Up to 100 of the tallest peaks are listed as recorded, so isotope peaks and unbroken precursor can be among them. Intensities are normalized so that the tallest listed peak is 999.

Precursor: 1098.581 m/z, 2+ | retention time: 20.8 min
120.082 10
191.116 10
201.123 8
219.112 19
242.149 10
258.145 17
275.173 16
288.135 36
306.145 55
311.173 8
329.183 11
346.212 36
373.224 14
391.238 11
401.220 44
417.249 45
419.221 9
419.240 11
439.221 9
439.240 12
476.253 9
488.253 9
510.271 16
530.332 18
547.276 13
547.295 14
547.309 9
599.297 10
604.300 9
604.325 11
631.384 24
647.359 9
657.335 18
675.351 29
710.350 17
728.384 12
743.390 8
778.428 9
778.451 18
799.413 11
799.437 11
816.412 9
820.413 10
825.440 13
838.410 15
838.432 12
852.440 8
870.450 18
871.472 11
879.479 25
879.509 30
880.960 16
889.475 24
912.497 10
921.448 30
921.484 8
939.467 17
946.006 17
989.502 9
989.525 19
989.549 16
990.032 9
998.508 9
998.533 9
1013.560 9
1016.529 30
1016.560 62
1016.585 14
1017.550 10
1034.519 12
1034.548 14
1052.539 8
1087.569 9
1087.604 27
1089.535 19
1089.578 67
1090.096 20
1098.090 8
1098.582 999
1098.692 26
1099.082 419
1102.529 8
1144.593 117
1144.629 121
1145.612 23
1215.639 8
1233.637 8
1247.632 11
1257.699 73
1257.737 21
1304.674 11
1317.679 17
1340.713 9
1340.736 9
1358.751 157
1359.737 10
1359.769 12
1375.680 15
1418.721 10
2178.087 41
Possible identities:
  AFSLQGAYTIGAHTFTLAAQK [0.99]
Elemental formula: C101H154N26O29
Explained intensity: 78%
Precursor neutral mass: 2195.147 Da
Annotated peaks: 120.082 is immonium F, 191.116 is a2, 201.123 is SL internal, 219.112 is b2, 242.149 is LQ internal, 258.145 is y2-NH3, 275.173 is y2, 288.135 is b3-H2O, 306.145 is b3, 329.183 is y3-NH3, 346.212 is y3, 391.238 is a4, 401.220 is b4-H2O, 417.249 is y4, 419.221 is b4, 476.253 is FSLQ internal, 530.332 is y5, 547.295 is b5, 604.300 is b6, 631.384 is y6, 647.359 is a7, 657.335 is b7-H2O, 675.351 is b7, 778.451 is y7, 820.413 is b8-H2O, 825.440 is y16^2, 838.410 is b8, 879.479 is y8, 880.960 is y17-NH3^2, 889.475 is y17^2, 921.448 is b9-H2O, 939.467 is b9, 946.006 is y18^2, 989.525 is y19^2, 990.032 is y19^2+i, 998.533 is y9-H2O, 1016.529 is b20-H2O^2, 1016.560 is y9, 1034.519 is b10-H2O, 1052.539 is b10, 1087.604 is y10, 1089.578 is prec-H2O^2, 1098.582 is prec^2, 1099.082 is prec^2+i, 1144.593 is y11, 1257.699 is y12, 1317.679 is b13, 1340.736 is y13-H2O, 1358.751 is y13, 1418.721 is b14

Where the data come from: Protein digestion was performed with trypsin. Mass spectrometer: Q Exactive HF.